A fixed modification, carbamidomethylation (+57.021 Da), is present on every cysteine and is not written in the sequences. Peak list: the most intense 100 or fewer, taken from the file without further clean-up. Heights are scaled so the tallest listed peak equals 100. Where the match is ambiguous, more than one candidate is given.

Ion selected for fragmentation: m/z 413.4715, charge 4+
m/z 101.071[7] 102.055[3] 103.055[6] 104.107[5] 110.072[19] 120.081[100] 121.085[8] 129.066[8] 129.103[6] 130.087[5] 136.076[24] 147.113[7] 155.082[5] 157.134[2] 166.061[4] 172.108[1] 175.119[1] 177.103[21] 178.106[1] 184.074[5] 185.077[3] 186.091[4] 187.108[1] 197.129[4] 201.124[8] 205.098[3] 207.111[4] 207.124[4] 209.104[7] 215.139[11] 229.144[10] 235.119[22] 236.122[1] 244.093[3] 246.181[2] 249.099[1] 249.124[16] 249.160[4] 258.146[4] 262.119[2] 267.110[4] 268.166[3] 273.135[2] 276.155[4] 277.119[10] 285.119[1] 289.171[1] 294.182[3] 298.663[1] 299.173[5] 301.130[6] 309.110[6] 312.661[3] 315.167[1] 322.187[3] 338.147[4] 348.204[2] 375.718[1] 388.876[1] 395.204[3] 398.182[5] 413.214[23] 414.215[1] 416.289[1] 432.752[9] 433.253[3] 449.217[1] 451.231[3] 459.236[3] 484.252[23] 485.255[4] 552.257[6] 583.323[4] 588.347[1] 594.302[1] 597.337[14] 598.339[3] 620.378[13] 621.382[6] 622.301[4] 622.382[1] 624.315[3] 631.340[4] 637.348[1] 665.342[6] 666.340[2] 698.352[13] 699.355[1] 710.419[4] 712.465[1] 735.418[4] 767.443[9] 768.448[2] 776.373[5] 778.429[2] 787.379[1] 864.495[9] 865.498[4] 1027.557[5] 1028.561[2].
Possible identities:
1) FELPHYPGLLAHQ[Deamidated]K	99%
Precursor mass error: +0.2 ppm
Matched intensity: 65%
Assignments:
102.055 → immonium E
110.072 → immonium H
120.081 → immonium F
121.085 → immonium F M+1
129.103 → y1-H2O
130.087 → y1-NH3
136.076 → immonium Y
147.113 → y1
155.082 → int(PG)
207.111 → y3 2+
207.124 → int(PH-CO)
209.104 → int(AH)
235.119 → int(PH)
236.122 → int(PH) M+1
249.124 → a2
258.146 → y2-H2O
267.110 → int(HQ[Deamidated])
268.166 → int(PGL)
273.135 → int(HY-CO)
276.155 → y2
277.119 → b2
299.173 → y5 2+
301.130 → int(HY)
312.661 → b5 2+
322.187 → int(LAH)
338.147 → int(AHQ[Deamidated])
348.204 → int(LPH)
388.876 → y10 3+
395.204 → y3-H2O
398.182 → int(PHY)
432.752 → y8 2+
433.253 → y8 2+ M+1
451.231 → int(LAHQ[Deamidated])
484.252 → y4
485.255 → y4 M+1
552.257 → int(PHYPG)
597.337 → y5
598.339 → y5 M+1
624.315 → b5
631.340 → y11 2+
665.342 → int(PHYPGL)
666.340 → int(PHYPGL) M+1
710.419 → y6
767.443 → y7
768.448 → y7 M+1
787.379 → b6
864.495 → y8
865.498 → y8 M+1
1027.557 → y9
1028.561 → y9 M+1

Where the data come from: The sample was taken from Homo sapiens. Fragmented by HCD.